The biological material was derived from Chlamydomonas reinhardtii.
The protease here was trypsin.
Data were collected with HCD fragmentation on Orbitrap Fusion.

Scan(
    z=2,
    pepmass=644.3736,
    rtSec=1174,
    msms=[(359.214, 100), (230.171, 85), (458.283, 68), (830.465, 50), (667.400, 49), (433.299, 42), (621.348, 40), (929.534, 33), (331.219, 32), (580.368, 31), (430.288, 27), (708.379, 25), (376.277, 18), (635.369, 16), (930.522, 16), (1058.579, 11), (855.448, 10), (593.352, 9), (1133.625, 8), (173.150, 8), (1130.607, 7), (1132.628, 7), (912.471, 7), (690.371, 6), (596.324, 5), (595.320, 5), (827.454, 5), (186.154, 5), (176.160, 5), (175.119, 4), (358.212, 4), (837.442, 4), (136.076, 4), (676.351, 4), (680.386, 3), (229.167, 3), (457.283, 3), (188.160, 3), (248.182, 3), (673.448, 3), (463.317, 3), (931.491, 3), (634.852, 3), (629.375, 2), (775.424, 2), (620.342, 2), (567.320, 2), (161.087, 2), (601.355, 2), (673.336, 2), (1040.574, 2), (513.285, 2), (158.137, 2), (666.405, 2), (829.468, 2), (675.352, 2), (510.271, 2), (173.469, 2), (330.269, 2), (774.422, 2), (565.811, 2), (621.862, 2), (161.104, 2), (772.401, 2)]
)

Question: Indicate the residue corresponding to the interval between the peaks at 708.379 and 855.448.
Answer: The gap comes to 147.069. The residue that fits is phenylalanine (F), residue mass 147.068.

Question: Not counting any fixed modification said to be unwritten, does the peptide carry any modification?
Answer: Yes. What should be reported: a TMT 6/10/11-plex tag on the N-terminus and a TMT 6/10/11-plex tag on K7.

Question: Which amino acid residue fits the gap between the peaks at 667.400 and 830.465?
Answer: Measured gap 163.065 versus residue mass 163.063: a match to tyrosine (Y).

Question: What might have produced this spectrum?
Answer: (tmt)-EVYSFGK(tmt)
Match probability: 99%

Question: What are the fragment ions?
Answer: immonium Y 136.076, intact tag 230.171, a1+ 331.219, b1+ 359.214, y1+ 376.277, a2+ 430.288, y2+ 433.299, b2+ 458.283, y3+ 580.368, a3+ 593.352, b3+ 621.348, prec-H2O++ 635.369, y4+ 667.400, a4+ 680.386, b4-H2O+ 690.371, b4+ 708.379, a5+ 827.454, y5+ 830.465, b5-H2O+ 837.442, b5+ 855.448, b6+ 912.471, y6+ 929.534

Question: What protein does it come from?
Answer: Apple domain-containing protein (CHLRE_02g145950v5, A0A2K3E3Q2), residues 383 to 389.